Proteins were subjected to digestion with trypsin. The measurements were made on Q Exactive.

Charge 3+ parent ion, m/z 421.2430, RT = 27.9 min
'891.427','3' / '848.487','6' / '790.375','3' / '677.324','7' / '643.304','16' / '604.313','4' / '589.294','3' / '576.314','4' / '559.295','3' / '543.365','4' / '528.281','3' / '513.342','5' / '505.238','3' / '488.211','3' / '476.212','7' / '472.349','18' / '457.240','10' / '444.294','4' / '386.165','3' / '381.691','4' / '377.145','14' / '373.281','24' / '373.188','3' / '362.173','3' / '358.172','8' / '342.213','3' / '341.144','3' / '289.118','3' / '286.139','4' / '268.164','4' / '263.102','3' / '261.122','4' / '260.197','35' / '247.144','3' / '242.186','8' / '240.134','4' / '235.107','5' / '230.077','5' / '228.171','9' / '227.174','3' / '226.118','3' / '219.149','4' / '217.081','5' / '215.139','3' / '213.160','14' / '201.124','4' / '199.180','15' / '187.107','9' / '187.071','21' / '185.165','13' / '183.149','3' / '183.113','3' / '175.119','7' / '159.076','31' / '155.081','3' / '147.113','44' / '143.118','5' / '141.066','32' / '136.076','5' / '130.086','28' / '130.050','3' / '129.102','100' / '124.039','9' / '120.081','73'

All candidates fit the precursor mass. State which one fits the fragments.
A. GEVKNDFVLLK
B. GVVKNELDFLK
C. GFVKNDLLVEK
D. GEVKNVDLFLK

Which one? A, GEVKNDFVLLK.

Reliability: 0.99
Fragment ions: 147.113 = y1; 260.197 = y2; 373.281 = y3; 472.349 = y4; 848.487 = y7; 187.071 = b2; 286.139 = b3; 528.281 = b5; 643.304 = b6; 790.375 = b7; 129.102 = y1-H2O; 130.086 = y1-NH3; 242.186 = y2-H2O; 159.076 = a2; 185.165 = VL-CO internal; 199.180 = LL-CO internal; 213.160 = VL internal; 219.149 = FV-CO internal; 227.174 = LL internal; 228.171 = VK internal; 230.077 = ND internal; 235.107 = DF-CO internal; 247.144 = FV internal; 263.102 = DF internal; 342.213 = VKN internal; 358.172 = KND internal; 362.173 = DFV internal; 377.145 = NDF internal; 457.240 = VKND internal; 476.212 = NDFV internal; 505.238 = KNDF internal; 120.081 = imm. F